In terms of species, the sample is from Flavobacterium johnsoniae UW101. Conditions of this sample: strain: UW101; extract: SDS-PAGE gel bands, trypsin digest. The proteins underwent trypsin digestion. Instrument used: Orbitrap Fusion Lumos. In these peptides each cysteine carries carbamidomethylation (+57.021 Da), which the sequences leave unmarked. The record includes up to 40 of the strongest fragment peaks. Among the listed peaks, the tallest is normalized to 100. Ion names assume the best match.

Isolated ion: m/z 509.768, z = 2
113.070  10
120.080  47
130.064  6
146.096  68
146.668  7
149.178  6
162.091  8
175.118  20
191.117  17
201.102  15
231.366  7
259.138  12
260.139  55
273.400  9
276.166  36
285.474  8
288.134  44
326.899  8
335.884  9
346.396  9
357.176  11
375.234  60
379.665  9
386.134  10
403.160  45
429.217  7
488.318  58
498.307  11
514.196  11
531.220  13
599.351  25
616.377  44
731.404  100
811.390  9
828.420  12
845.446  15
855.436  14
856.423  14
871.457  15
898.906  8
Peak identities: 175.118 [y1], 276.166 [y2], 375.234 [y3], 488.318 [y4], 616.377 [y5], 731.404 [y6], 845.446 [y7], 288.134 [b2], 403.160 [b3], 531.220 [b4], 259.138 [y2-NH3], 599.351 [y5-NH3], 828.420 [y7-NH3], 386.134 [b3-NH3], 514.196 [b4-NH3], 146.096 [a1], 260.139 [a2], 357.176 [internal DQL], 120.080 [Imm-F]
Ranking:
  [+26.0157]-FNDQLVTR, high
PTMs: an acetaldehyde adduct on the N-terminus
Calculated monoisotopic mass: 1017.5243 Da
Matched intensity: 77%
Cleavages seen: 7 of 7
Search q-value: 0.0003
Protein's organism: Flavobacterium johnsoniae
Residues whose order the peaks leave open: none